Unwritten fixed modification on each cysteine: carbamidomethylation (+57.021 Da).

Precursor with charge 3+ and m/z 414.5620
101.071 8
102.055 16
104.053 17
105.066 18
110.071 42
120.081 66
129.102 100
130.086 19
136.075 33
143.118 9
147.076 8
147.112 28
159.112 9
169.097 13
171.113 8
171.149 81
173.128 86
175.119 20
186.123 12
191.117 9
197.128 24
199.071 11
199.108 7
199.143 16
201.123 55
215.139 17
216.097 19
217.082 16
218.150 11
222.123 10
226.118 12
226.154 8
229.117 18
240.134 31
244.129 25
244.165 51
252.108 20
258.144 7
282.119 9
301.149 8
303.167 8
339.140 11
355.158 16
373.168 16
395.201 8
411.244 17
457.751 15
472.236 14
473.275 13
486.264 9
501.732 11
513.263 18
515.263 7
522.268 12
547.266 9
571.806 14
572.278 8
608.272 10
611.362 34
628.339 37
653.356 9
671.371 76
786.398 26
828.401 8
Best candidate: VVEKDPTTQPK, probability 0.99
Modifications: none | Precursor mass error: -1.7 ppm | Intensity explained: 40% | Bond coverage: 8 of 10 | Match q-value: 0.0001 | Neutral mass: 1240.664 Da | Residues the ladder does not order: P6-T7, T8-Q9
Fragment matches: 101.071 immonium Q; 102.055 immonium E; 129.102 y1-H2O; 130.086 y1-NH3; 147.112 y1; 171.149 a2; 199.143 b2; 226.154 y2-H2O; 244.165 y2; 355.158 internal EKD-H2O; 373.168 internal EKD; 457.751 y8(2+); 472.236 internal VEKD; 473.275 y4; 513.263 y9-H2O(2+); 522.268 y9(2+); 571.806 y10(2+); 653.356 y6-H2O; 671.371 y6; 786.398 y7

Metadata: Derived from Arabidopsis thaliana. Sample conditions: material: anthers; time: flower stage 12-15; genotype: QQS overexpression (35S:QQS-Flag); extract: anti-FLAG immunoprecipitation. The peptides come from proteins digested with trypsin. Mass spectrometer: LTQ. Fragmentation method: HCD.